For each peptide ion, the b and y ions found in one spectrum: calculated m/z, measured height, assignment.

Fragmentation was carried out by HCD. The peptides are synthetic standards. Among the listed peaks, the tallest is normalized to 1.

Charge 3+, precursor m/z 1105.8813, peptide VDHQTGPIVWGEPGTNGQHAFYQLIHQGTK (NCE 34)
picco 147.113: 0.16 = y1
picco 305.182: 0.21 = y3
picco 352.162: 1.00 = b3
picco 433.241: 0.38 = y4
picco 480.220: 0.65 = b4
picco 570.299: 0.82 = y5
picco 581.268: 0.37 = b5
picco 638.289: 0.30 = b6
picco 683.383: 0.25 = y6
picco 721.881: 0.12 = y12^2
picco 735.342: 0.11 = b7
picco 796.468: 0.15 = y7
picco 814.421: 0.12 = y14^2
picco 848.426: 0.36 = b8
picco 947.495: 0.41 = b9
picco 1087.589: 0.29 = y9
picco 1133.574: 0.15 = b10
picco 1190.595: 0.11 = b11
picco 1234.658: 0.45 = y10
picco 1305.695: 0.49 = y11
picco 1319.638: 0.14 = b12
picco 1442.754: 0.17 = y12
picco 1627.834: 0.14 = y14

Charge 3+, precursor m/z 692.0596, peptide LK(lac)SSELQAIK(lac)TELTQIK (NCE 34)
picco 147.113: 0.21 = y1
picco 201.123: 0.03 = b3^2
picco 260.197: 0.18 = y2
picco 309.161: 0.03 = b5^2
picco 314.207: 0.35 = b2
picco 365.703: 0.20 = b6^2
picco 388.255: 0.12 = y3
picco 401.239: 0.12 = b3
picco 429.732: 0.13 = b7^2
picco 465.251: 0.08 = b8^2
picco 488.271: 0.03 = b4
picco 489.303: 0.35 = y4
picco 516.800: 0.09 = y8^2
picco 573.342: 0.03 = y9^2
picco 602.387: 0.22 = y5
picco 617.314: 0.56 = b5
picco 730.398: 0.26 = b6
picco 731.430: 0.33 = y6
picco 832.477: 1.00 = y7
picco 858.457: 0.09 = b7
picco 929.494: 0.30 = b8
picco 1032.594: 0.76 = y8
picco 1042.578: 0.10 = b9
picco 1145.678: 0.21 = y9
picco 1216.715: 0.18 = y10

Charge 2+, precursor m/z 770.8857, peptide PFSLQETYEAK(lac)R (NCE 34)
picco 175.119: 0.29 = y1
picco 245.128: 0.40 = b2
picco 332.160: 0.55 = b3
picco 375.235: 0.02 = y2
picco 445.245: 0.06 = b4
picco 446.272: 0.21 = y3
picco 573.303: 0.05 = b5
picco 575.315: 0.14 = y4
picco 702.346: 0.03 = b6
picco 738.378: 0.23 = y5
picco 839.426: 0.46 = y6
picco 968.468: 0.71 = y7
picco 1096.527: 0.74 = y8
picco 1209.611: 0.38 = y9
picco 1296.643: 1.00 = y10
picco 1443.711: 0.31 = y11

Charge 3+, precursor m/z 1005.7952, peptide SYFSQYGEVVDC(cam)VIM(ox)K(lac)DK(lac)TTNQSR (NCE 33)
picco 175.119: 1.00 = y1
picco 251.103: 0.28 = b2
picco 262.151: 0.19 = y2
picco 303.154: 0.27 = y5^2
picco 398.171: 0.21 = b3
picco 504.252: 0.20 = y4
picco 605.300: 0.14 = y5
picco 706.348: 0.35 = y6
picco 906.464: 0.35 = y7
picco 1021.491: 0.41 = y8
picco 1221.607: 0.46 = y9
picco 1368.642: 0.15 = y10

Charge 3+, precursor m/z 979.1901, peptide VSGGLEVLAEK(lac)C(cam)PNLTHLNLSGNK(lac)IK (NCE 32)
picco 147.113: 0.14 = y1
picco 187.108: 0.21 = b2
picco 244.129: 0.06 = b3
picco 260.197: 0.21 = y2
picco 301.151: 0.34 = b4
picco 414.235: 0.30 = b5
picco 460.313: 0.15 = y3
picco 543.277: 1.00 = b6
picco 574.356: 0.07 = y4
picco 578.316: 0.02 = b11^2
picco 598.343: 0.13 = y10^2
picco 631.377: 0.21 = y5
picco 642.346: 0.40 = b7
picco 648.867: 0.03 = y11^2
picco 705.409: 0.03 = y12^2
picco 718.409: 0.33 = y6
picco 755.430: 0.17 = b8
picco 762.431: 0.03 = y13^2
picco 763.880: 0.01 = b14^2
picco 810.957: 0.69 = y14^2
picco 826.467: 0.07 = b9
picco 831.493: 0.15 = y7
picco 870.945: 0.02 = b16^2
picco 890.972: 0.01 = y15^2
picco 939.475: 0.01 = b17^2
picco 945.536: 0.32 = y8
picco 955.509: 0.05 = b10
picco 1053.038: 0.01 = b19^2
picco 1055.552: 0.01 = y17^2
picco 1058.620: 0.31 = y9
picco 1091.070: 0.01 = y18^2
picco 1147.612: 0.01 = y19^2
picco 1153.096: 0.01 = b21^2
picco 1155.626: 0.01 = b11
picco 1181.607: 0.01 = b22^2
picco 1195.679: 0.30 = y10
picco 1197.146: 0.01 = y20^2
picco 1296.727: 0.29 = y11
picco 1315.656: 0.01 = b12
picco 1318.210: 0.01 = y22^2
picco 1338.687: 0.01 = b24^2
picco 1346.721: 0.03 = y23^2
picco 1375.231: 0.01 = y24^2
picco 1409.811: 0.08 = y12
picco 1523.854: 0.02 = y13
picco 1620.907: 0.45 = y14
picco 1877.943: 0.01 = b17

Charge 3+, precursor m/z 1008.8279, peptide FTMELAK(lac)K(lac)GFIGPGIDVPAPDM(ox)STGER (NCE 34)
picco 175.119: 0.12 = y1
picco 249.123: 0.02 = b2
picco 304.162: 0.04 = y2
picco 361.183: 0.03 = y3
picco 454.693: 0.28 = y8^2
picco 462.231: 0.04 = y4
picco 509.206: 0.06 = b4
picco 538.737: 0.13 = y10^2
picco 549.263: 0.03 = y5
picco 693.328: 0.06 = b6
picco 696.298: 0.07 = y6
picco 811.325: 0.04 = y7
picco 811.418: 0.03 = b14^2
picco 893.444: 0.10 = b7
picco 908.378: 0.29 = y8
picco 979.415: 0.08 = y9
picco 1076.468: 1.00 = y10
picco 1093.560: 0.06 = b8
picco 1150.581: 0.07 = b9
picco 1175.536: 0.08 = y11
picco 1290.563: 0.10 = y12
picco 1297.650: 0.07 = b10

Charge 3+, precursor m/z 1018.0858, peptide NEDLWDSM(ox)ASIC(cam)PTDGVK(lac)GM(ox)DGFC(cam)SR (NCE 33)
picco 175.119: 1.00 = y1
picco 244.093: 0.68 = b2
picco 262.151: 0.37 = y2
picco 359.120: 0.74 = b3
picco 472.204: 0.35 = b4
picco 1023.440: 0.47 = y18^2

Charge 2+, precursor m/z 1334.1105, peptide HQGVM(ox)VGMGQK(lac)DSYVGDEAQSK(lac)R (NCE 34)
picco 175.119: 0.27 = y1
picco 266.125: 1.00 = b2
picco 323.146: 0.24 = b3
picco 375.235: 0.08 = y2
picco 422.215: 0.47 = b4
picco 462.267: 0.20 = y3
picco 569.250: 0.09 = b5
picco 590.326: 0.15 = y4
picco 661.363: 0.39 = y5
picco 668.318: 0.07 = b6
picco 790.405: 0.89 = y6
picco 905.432: 0.10 = y7
picco 962.454: 0.70 = y8
picco 1061.522: 0.30 = y9
picco 1224.585: 0.21 = y10
picco 1311.618: 0.90 = y11
picco 1356.604: 0.05 = b12
picco 1426.645: 0.22 = y12
picco 1626.761: 0.11 = y13
picco 1811.841: 0.12 = y15
picco 1999.903: 0.09 = y17

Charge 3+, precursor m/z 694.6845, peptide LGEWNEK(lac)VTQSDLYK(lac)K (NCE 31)
picco 147.113: 0.74 = y1
picco 171.113: 0.32 = b2
picco 255.650: 0.01 = y3^2
picco 300.155: 0.51 = b3
picco 312.192: 0.02 = y4^2
picco 347.229: 0.75 = y2
picco 465.222: 0.23 = b7^2
picco 486.235: 0.08 = b4
picco 510.292: 0.86 = y3
picco 527.774: 0.04 = y8^2
picco 565.280: 0.04 = b9^2
picco 600.278: 0.14 = b5
picco 623.376: 0.58 = y4
picco 729.320: 0.37 = b6
picco 730.339: 0.06 = b12^2
picco 825.435: 1.00 = y6
picco 868.412: 0.05 = b14^2
picco 929.436: 0.29 = b7
picco 953.494: 0.15 = y7
picco 968.470: 0.13 = b15^2
picco 1028.505: 0.03 = b8
picco 1054.542: 0.45 = y8
picco 1129.552: 0.07 = b9
picco 1153.610: 0.11 = y9
picco 1257.611: 0.03 = b10
picco 1482.769: 0.05 = y11

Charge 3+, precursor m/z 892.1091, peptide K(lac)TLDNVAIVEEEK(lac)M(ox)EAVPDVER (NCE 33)
picco 175.119: 0.67 = y1
picco 302.171: 0.28 = b2
picco 304.162: 0.11 = y2
picco 415.255: 0.19 = b3
picco 644.325: 0.11 = b5
picco 743.393: 0.24 = b6
picco 980.975: 1.00 = b16^2
picco 1155.626: 0.22 = b10
picco 1413.711: 0.11 = b12

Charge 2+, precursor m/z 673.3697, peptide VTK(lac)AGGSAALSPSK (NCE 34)
picco 147.113: 0.08 = y1
picco 201.123: 0.12 = b2
picco 234.145: 0.08 = y2
picco 331.198: 0.52 = y3
picco 401.239: 0.11 = b3
picco 418.230: 0.44 = y4
picco 472.277: 0.06 = b4
picco 531.314: 0.08 = y5
picco 573.312: 0.14 = y12^2
picco 602.351: 0.09 = y6
picco 623.836: 0.05 = y13^2
picco 673.388: 0.43 = y7
picco 760.420: 0.11 = y8
picco 815.426: 0.03 = b9
picco 817.441: 0.16 = y9
picco 874.463: 0.98 = y10
picco 928.510: 0.02 = b10
picco 945.500: 1.00 = y11
picco 1145.616: 0.21 = y12
picco 1246.664: 0.03 = y13